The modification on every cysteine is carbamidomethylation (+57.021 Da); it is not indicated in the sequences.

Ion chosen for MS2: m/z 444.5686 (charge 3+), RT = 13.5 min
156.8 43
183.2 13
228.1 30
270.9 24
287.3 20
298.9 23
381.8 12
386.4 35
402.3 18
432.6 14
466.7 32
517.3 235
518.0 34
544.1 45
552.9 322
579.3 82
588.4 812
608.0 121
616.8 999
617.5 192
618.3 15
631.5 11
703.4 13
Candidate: VGAATETELRER
Reliability: confident
Competing matches: n/a
Modifications: none
Elemental formula: C54H94N18O21
Monoisotopic mass: 1330.6841 Da
Intensity explained: 85%
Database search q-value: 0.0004
Species: Trichococcus patagoniensis
Measured neutral mass: 1330.684 Da
Residues whose order the peaks leave open: E6-R12
Peak labels: 466.7: y7(2+); 517.3: y8(2+); 552.9: y9(2+); 588.4: y10(2+); 616.8: y11(2+); 228.1: b3; 298.9: b4; 270.9: a4; 579.3: b11(2+) or y10-H2O(2+); 608.0: y11-H2O(2+) or y11-NH3(2+)

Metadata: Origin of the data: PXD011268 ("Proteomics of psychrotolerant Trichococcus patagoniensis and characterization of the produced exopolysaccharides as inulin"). Organism of origin: Trichococcus patagoniensis. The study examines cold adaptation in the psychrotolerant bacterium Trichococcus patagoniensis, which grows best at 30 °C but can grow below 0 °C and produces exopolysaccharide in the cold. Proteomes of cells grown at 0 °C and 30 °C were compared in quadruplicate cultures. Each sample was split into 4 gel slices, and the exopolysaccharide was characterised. Sample conditions: strain: DSM 18806T; material: cells; treatment: growth at 30 °C; extract: French press lysate, in-gel tryptic digest; fraction: gel slice b. The digest was prepared with trypsin. Fragment spectra were generated by CID and measured on LTQ Orbitrap. The fragment scans are low resolution (about ±0.5 m/z).